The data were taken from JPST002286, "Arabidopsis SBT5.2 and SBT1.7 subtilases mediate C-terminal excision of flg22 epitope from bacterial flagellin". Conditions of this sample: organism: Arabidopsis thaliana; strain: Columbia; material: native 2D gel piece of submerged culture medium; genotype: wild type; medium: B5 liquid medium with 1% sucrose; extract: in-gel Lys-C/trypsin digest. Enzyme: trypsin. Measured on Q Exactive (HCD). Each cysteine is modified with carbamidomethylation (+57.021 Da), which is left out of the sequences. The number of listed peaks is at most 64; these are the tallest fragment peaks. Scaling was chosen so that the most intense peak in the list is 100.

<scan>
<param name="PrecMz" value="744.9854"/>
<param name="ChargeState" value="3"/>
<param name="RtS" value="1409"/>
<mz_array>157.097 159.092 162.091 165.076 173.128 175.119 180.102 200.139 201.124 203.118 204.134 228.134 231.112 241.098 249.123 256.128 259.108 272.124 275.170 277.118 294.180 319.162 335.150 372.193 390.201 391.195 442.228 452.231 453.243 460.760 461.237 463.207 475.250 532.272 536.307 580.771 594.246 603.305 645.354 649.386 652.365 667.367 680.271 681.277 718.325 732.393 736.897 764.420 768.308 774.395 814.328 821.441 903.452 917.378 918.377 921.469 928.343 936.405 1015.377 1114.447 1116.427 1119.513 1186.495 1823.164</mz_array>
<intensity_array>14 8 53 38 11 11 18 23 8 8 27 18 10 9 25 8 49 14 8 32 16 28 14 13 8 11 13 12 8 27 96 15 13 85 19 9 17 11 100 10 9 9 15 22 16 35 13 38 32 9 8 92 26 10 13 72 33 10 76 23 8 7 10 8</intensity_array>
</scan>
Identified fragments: 175.119: y1 +R, 335.150: y2 +C, 463.207: y3 +Q, 594.246: y4 +M, 681.277: y5 +S, 768.308: y6 +S, 928.343: y7 +C, 1015.377: y8 +S, 1114.447: y9 +V, 228.134: b2 +NL, 391.195: b3 +Y, 680.271: b5 +CE, 1119.513: b10, 917.378: b8-H2O, 918.377: b8-NH3, 200.139: a2, 256.128: PAS internal
Peptide call: NLYCEPASLAVSCSSMQCR
Confidence: secure, 99%
Mods: only the fixed ones; Monoisotopic mass: 2231.9432 Da; From protein: LysM domain-containing GPI-anchored protein 1 (LYM1, Q93ZH0); Location: 262-280; Order taken from the database: N1-L2, C4-E5, P6-A10